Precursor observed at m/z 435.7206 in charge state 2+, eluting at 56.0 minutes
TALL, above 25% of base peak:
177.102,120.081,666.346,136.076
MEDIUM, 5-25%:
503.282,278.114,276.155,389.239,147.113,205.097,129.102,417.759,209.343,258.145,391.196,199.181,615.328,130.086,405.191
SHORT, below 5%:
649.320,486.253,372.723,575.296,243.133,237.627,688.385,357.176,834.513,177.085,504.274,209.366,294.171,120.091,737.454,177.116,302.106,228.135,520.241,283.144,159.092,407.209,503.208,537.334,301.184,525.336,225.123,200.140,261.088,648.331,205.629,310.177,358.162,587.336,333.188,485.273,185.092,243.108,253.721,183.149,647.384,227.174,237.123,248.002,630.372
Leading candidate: GFYNLEK
Certainty: secure, 99%
PTMs: none
Precursor error: -1.9 ppm
Intensity explained: 81%
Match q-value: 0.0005
Protein: Ribosomal silencing factor RsfS (rsfS, A0A3S6QPY5)
Protein positions: 96-102
Protein's organism: Liquorilactobacillus hordei
Precursor neutral mass: 869.427 Da
Fragment annotation: 177.10 = a2 | 120.08 = F immonium | 666.35 = y5 | 136.08 = Y immonium | 503.28 = y4 | 278.11 = int(YN) | 276.16 = y2 | 389.24 = y3 | 147.11 = y1 | 205.10 = b2 | 129.10 = y1-H2O | 258.15 = y2-H2O | 391.20 = int(YNL) | 130.09 = y1-NH3 | 649.32 = y5-NH3 | 486.25 = y4-NH3 | 243.13 = int(LE) | 357.18 = int(NLE) | 228.14 = int(NL) | 520.24 = int(YNLE) | 407.21 = y6²⁺ | 225.12 = int(LE-H2O) | 200.14 = int(NL-CO) | 648.33 = y5-H2O | 485.27 = y4-H2O

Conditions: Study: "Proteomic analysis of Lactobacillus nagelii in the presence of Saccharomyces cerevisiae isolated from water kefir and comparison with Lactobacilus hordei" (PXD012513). The sample: organism: Liquorilactobacillus hordei; strain: TMW 1.1822; material: whole culture cells; treatment: none (single culture); time: 10 hour; medium: water kefir medium. The protease used was trypsin. Spectra were recorded on Q Exactive HF using HCD fragmentation.